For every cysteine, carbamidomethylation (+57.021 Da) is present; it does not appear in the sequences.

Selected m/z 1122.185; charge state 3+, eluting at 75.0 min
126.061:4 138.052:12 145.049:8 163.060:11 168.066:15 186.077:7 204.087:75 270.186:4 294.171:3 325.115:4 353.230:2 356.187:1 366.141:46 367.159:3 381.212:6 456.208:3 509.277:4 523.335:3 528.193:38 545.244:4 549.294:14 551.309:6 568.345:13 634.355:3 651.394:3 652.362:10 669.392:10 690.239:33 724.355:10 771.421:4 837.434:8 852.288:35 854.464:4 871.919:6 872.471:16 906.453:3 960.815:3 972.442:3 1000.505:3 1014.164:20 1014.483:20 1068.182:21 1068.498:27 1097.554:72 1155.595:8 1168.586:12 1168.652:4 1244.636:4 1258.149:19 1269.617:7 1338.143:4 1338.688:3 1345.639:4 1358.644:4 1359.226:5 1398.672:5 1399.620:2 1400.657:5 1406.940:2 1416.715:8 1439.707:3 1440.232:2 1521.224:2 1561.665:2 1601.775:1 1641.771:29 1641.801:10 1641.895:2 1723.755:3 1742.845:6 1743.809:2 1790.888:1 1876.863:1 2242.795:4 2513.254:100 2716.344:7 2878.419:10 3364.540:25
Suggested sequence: VAVAN(HexNAc2Hex4)ITPGSMTAPYLNTQSFK
Match confidence: probable
Also possible: none
Elemental formula: C143H230N28O62S
Share of listed intensity explained: 64%
Bonds covered: 10 of 21
Precursor neutral mass: 3363.533 Da
Assignments: HexNAc fragment oxonium at 138.052 | HexNAc-2H2O oxonium at 168.066 | HexNAc-H2O oxonium at 186.077 | HexNAc oxonium at 204.087 | b3 at 270.186 | HexHexNAc oxonium at 366.141 | y3 at 381.212 | y4 at 509.277 | Hex2HexNAc oxonium at 528.193 | y9(2+) at 549.294 | b6-17 at 551.309 | b6 at 568.345 | b7-18 at 651.394 | b7-17 at 652.362 | b7 at 669.392 | y6 at 724.355 | y7 at 837.434 | y16(2+) at 871.919 | y8 at 1000.505 | Y4(3+) at 1014.164 | Y5(3+) at 1068.182 | y9 at 1097.554 | Y0(2+) at 1155.595 | y10 at 1168.586 | Y3(2+) at 1439.707 | Y5(2+) at 1601.775 | y15 at 1641.801 | y16 at 1742.845 | Y1 at 2513.254 | Y2 at 2716.344 | Y3 at 2878.419 | prec at 3364.540

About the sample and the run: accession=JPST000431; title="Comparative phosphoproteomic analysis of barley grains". The sample: organism: Hordeum vulgare; material: seed embryo; extract: phosphopeptide enrichment (HAMMOC). Proteins were proteolysed with trypsin. Spectrometer: TripleTOF 5600.